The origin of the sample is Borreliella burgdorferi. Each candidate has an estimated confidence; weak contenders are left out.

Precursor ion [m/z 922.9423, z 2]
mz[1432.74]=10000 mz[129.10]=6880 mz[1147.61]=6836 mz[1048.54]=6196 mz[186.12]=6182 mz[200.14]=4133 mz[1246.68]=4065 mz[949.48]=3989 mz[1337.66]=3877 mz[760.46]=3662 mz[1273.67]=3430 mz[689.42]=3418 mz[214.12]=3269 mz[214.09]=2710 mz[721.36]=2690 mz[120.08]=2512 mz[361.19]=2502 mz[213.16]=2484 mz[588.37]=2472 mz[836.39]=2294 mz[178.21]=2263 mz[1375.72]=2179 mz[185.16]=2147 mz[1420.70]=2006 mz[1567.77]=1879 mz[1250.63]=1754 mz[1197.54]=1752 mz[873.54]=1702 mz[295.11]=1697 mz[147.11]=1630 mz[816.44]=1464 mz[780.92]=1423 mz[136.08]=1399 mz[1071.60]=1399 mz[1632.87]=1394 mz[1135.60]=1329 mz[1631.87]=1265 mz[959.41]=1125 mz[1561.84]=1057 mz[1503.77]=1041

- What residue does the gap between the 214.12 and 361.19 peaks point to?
  The spacing of 147.07 matches phenylalanine (F), whose residue mass is 147.07.

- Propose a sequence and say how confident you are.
  1. NVFM(ox)SDDM(ox)LATGGTLIK	near certain, 99%

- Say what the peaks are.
  - y1-18, 129.10
- a2, 186.12
- y13, 1337.66
- y8, 760.46
- y13-64, 1273.67
- y7, 689.42
- b2, 214.12
- immonium F, 120.08
- b3, 361.19
- y6, 588.37
- y14-64, 1420.70
- y15-64, 1567.77
- y12, 1250.63
- y9, 873.54
- y1, 147.11
- y11-64, 1071.60
- y11, 1135.60

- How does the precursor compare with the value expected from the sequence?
  Calculation gives m/z 922.9421, hence an error of +0.2 ppm.